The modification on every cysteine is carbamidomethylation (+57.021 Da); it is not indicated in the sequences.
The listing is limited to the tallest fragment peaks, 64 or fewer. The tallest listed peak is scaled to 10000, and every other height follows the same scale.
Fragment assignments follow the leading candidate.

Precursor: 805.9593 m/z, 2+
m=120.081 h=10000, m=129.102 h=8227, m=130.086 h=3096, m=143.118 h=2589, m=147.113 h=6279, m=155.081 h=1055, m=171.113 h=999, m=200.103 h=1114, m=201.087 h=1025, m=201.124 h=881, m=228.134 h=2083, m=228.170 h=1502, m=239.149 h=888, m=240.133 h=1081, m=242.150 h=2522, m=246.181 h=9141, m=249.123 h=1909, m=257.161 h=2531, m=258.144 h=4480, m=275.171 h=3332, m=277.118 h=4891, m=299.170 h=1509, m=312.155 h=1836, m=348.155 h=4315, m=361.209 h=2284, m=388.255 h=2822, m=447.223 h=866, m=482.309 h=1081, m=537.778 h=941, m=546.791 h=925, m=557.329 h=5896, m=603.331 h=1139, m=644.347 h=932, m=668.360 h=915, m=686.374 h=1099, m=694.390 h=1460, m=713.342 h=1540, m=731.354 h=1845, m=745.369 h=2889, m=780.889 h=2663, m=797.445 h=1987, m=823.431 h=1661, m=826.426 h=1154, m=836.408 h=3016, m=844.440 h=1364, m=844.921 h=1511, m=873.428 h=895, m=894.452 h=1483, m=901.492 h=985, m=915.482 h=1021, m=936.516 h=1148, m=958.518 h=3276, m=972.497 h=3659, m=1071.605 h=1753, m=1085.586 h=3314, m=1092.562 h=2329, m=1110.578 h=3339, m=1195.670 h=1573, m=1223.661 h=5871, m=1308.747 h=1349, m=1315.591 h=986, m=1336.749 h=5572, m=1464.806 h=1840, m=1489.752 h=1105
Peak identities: 147.113 y1, 275.171 y2, 388.255 y3, 482.309 b4, 694.390 b6, 823.431 b7, 936.516 b8, 1110.578 b10, 1223.661 b11, 1336.749 b12, 1464.806 b13, 129.102 y1-H2O, 130.086 y1-NH3, 257.161 y2-H2O, 258.144 y2-NH3, 1092.562 b10-H2O, 546.791 b10-H2O²⁺, 603.331 b11-H2O²⁺, 1195.670 a11, 1308.747 a12, 797.445 parent-NH3²⁺
Putative peptide: (ac)-VAIRPDEISSIIQK (99%)
PTMs: acetylation on the N-terminus | Chemical formula: C71H123N19O23 | Error: +0.1 ppm | Bond coverage: 8 of 13 | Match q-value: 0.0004 | Observed mass: 1609.904 Da

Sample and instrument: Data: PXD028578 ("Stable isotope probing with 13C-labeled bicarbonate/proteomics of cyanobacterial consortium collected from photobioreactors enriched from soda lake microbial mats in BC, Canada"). Material from Phormidium sp. OSCR was analysed. Stable isotope probing with 13C-bicarbonate combined with metaproteomics was used to follow carbon transfer from the cyanobacterium Candidatus Phormidium alkaliphilum to heterotrophic members of an alkaliphilic soda-lake consortium. Cultures from a stirred photobioreactor received 2% 13C bicarbonate under a 16:8 h light:dark cycle. Samples were taken initially and at the end of each day and night over two days. Recorded for this sample: material: cell pellet; treatment: 13C-bicarbonate (2% 13C); setting: stirred photobioreactor, 16:8 h light:dark. The digesting enzyme was trypsin. Setup: Q Exactive, HCD.